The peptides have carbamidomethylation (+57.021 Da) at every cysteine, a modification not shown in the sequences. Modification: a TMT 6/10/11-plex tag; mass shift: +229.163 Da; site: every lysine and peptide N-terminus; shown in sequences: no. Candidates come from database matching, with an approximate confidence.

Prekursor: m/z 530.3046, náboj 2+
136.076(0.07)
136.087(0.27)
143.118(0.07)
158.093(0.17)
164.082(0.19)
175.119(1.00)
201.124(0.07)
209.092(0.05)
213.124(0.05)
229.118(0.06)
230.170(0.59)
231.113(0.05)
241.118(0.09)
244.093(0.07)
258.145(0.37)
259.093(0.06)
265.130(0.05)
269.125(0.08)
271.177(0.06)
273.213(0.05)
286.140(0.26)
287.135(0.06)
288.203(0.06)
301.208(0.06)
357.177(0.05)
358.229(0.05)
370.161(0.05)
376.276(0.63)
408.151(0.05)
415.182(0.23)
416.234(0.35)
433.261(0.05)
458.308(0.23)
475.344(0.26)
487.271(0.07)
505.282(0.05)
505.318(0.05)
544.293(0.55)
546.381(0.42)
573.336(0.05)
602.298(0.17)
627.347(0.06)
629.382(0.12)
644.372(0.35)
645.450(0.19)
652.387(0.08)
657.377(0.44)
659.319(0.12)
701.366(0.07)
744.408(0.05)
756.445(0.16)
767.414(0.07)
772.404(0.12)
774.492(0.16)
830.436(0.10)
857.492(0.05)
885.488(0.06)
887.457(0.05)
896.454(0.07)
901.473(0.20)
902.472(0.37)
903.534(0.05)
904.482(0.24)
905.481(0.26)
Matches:
1) ADQLVER: 0.95
Formula: C42[13C]4H79N12[15N]O15; Share of listed intensity explained: 39%; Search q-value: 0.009; Source protein: Dystonin (Dst, Q91ZU6); Position in protein: 1263-1269; Organism: Mus musculus; Precursor neutral mass: 1058.595 Da
Labelled peaks: y1-NH3 at 158.093, y1 at 175.119, tag ion at 230.170, a1 at 273.213, y2-NH3 at 287.135, b1 at 301.208, internal DQL at 357.177, b2 at 416.234, b3 at 544.293, y5-NH3 at 627.347, a4 at 629.382, y5 at 644.372, b4 at 657.377, b5 at 756.445, a6 at 857.492, b6 at 885.488

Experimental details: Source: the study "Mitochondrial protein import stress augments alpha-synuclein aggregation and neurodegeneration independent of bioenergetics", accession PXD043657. The specimen is from Mus musculus. The sample: material: spinal cord, Triton X-100 insoluble fraction; extract: 0.5% Triton X-100 insoluble fraction. Enzyme: trypsin. Acquisition was done on Orbitrap Fusion Lumos.